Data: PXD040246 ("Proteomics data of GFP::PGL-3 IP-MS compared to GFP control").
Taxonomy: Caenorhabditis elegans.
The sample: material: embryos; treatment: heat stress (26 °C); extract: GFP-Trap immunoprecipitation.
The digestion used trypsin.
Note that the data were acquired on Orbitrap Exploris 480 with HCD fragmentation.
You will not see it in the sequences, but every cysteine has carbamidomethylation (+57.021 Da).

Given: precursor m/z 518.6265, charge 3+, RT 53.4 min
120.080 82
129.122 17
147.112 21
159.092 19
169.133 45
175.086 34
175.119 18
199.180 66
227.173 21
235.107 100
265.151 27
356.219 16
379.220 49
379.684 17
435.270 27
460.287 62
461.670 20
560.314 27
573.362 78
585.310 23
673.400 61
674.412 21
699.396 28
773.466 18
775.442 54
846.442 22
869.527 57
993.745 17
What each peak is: y1 147.11; y4 560.31; y5 673.40; y7 869.53; y7++ 435.27; b2 227.17; b3 356.22; a2 199.18; W immonium 159.09
What it could be:
1. IIENSQPVLNWLK (prob. 0.99)
Intensity explained: 30% | Protein's organism: Caenorhabditis elegans | Neutral mass: 1552.858 Da | Order not shown by the fragments: N4-Q6, P7-V8, N10-L12